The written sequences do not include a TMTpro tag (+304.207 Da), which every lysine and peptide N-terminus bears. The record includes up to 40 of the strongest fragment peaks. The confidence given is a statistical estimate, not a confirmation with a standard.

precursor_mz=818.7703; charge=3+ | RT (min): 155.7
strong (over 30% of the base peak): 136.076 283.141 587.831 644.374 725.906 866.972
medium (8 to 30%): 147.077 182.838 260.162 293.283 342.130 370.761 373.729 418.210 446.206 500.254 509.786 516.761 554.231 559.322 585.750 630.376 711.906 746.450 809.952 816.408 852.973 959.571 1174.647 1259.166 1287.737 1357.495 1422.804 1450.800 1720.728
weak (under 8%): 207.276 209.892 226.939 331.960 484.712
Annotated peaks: y1 (147.077), y2 (260.162), b4 (746.450), b4++ (373.729), b7++ (509.786), b8++ (559.322), b9 (1174.647), b9++ (587.831), b10 (1287.737), b10++ (644.374), b11 (1450.800), b11++ (725.906), b13++ (809.952), b14++ (866.972), a11 (1422.804), int(PAN) (283.141), int(YPAN) (446.206), imm Y (136.076)
Peptide call: GRLDSGQVGLYPANYVEAIQ (99%)
Elemental formula: C103[13C]7H173N27[15N]2O34; Calculated monoisotopic mass: 2453.2875 Da; Backbone bonds with an ion: 10 of 19; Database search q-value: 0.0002; Source protein: Protein kinase C and casein kinase substrate in neurons protein 2 (Pacsin2, Q9WVE8); Taxon: Mus musculus; Neutral mass: 2453.289 Da; Order not fixed by the main ion series: G1-D4, S5-Q7, P12-A13, Y15-A18

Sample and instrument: Sample origin: Mus musculus. Recorded for this sample: strain: Ts65Dn x B6C3F1 offspring; material: cerebral cortex synaptic fraction; extract: Triton-insoluble synaptic fraction. The proteins underwent trypsin digestion. Acquisition instrument: Orbitrap Fusion.